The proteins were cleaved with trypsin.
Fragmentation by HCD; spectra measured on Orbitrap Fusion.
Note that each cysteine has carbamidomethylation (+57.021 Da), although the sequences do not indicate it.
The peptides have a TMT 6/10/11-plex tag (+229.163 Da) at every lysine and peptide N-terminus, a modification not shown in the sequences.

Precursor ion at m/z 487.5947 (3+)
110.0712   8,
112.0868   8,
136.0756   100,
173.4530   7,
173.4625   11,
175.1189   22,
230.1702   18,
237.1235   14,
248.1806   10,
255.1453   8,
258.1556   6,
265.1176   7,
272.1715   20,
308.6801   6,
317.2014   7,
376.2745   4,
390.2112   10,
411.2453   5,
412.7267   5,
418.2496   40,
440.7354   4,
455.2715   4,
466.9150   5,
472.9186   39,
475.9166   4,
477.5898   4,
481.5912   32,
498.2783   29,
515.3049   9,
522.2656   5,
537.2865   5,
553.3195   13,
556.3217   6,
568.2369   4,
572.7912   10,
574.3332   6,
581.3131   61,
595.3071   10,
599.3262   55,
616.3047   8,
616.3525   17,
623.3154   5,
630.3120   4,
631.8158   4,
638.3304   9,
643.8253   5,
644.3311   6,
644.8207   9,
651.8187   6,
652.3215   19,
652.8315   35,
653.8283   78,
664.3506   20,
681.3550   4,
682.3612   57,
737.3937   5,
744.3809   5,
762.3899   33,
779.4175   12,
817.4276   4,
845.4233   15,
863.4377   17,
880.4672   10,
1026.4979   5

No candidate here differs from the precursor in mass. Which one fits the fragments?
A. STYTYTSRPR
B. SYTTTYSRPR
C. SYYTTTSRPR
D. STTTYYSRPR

A = STYTYTSRPR. A count of matched b and y ions gives 18 for A, 14 for B, 12 for C and 10 for D.

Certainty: high, 99%
Fragment assignments: 136.0756 is imm Y, 581.3131 is b3+, 682.3612 is b4+, 599.3262 is y5-NH3+, 418.2496 is b2+, 762.3899 is y6-NH3+, 481.5912 is precursor-H2O+++, 498.2783 is y4-NH3+, 175.1189 is y1+, 664.3506 is b4-H2O+, 272.1715 is y2+, 230.1702 is tag ion, 863.4377 is y7-NH3+, 616.3525 is y5+, 845.4233 is b5+, 237.1235 is TY-CO internal, 553.3195 is a3+, 779.4175 is y6+, 880.4672 is y7+, 572.7912 is y9++, 595.3071 is b8++, 390.2112 is y6++, 515.3049 is y4+, 255.1453 is y2-NH3+, 112.0868 is imm R-NH3, 317.2014 is b1+, 265.1176 is TY internal, 258.1556 is y4++, 308.6801 is y5++, 411.2453 is y3-NH3+, 522.2656 is y8++, 1026.4979 is y8-NH3+, 440.7354 is y7++, 817.4276 is a5+